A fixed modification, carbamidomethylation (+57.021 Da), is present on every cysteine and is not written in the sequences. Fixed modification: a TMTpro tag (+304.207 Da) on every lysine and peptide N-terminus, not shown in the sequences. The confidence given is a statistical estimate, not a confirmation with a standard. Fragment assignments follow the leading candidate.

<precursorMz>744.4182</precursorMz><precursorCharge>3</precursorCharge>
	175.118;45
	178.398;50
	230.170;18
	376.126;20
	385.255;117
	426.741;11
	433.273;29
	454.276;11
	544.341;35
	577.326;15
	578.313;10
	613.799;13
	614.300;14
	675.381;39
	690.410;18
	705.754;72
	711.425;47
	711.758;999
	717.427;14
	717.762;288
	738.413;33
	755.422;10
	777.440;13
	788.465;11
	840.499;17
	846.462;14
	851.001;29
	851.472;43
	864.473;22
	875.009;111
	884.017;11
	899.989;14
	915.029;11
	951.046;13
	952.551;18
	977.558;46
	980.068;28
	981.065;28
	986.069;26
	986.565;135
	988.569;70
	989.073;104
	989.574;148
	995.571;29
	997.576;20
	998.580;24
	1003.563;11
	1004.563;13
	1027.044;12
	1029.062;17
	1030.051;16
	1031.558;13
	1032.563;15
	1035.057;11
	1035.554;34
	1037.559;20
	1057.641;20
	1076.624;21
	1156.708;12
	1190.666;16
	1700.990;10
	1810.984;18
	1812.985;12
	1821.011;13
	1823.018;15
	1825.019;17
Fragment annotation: 175.118 y1, 385.255 y3, 433.273 b1, 454.276 y4-H3PO4, 577.326 b3, 578.313 y7++, 675.381 y9-H2O++, 690.410 b4, 711.758 p-H3PO4+++, 738.413 p-H2O+++, 777.440 b5, 840.499 b11++, 846.462 b6-H2O, 851.001 y14-H3PO4++, 864.473 b6, 875.009 b12-H3PO4++, 899.989 y14++, 977.558 b7, 1029.062 b14++, 1057.641 y7-H3PO4, 1076.624 b8, 1156.708 y8-H3PO4, 1190.666 b9, 1700.990 y14-H3PO4
Best match: QSGLSSLVNGKS(ph)PIR (confidence 0.99)
Elemental formula: C81[13C]14H166N23[15N]4O31P | Calculated monoisotopic mass: 2230.2332 Da | Bond coverage: 11 of 14 | Protein's organism: Homo sapiens | Residues the ladder does not order: S2-G3, G10-K11, P13-I14

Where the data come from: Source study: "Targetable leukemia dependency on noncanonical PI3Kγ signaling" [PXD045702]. The material is from Homo sapiens. The sample: extract: phosphopeptide enrichment (Fe-NTA). The peptides come from proteins digested with trypsin. Mass spectrometer Orbitrap Fusion Lumos, fragmentation HCD.